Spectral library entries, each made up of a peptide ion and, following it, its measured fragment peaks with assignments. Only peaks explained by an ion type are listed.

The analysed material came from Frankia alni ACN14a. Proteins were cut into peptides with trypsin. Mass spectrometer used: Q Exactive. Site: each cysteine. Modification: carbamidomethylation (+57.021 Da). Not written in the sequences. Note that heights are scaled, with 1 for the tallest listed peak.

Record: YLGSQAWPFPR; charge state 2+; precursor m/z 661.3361
101.071 [0.11] [immonium Q]
120.081 [0.96] [immonium F]
136.076 [1.00] [immonium Y]
159.092 [0.08] [immonium W]
175.119 [0.33] [y1]
240.134 [0.08] [internal LGS-H2O]
249.160 [0.80] [a2]
255.145 [0.10] [y2-NH3]
258.145 [0.05] [internal LGS]
272.172 [0.14] [y2]
277.155 [0.19] [b2]
334.176 [0.06] [b3]
344.155 [0.07] [internal GSQA]
419.244 [0.05] [y3]
516.294 [0.56] [y4]
702.372 [0.25] [y5]
773.410 [0.25] [y6]
901.467 [0.12] [y7]
988.494 [0.08] [y8]
1028.501 [0.05] [y9-NH3]
1045.522 [0.67] [y9]
1158.614 [0.05] [y10]
Conf.: secure, 99%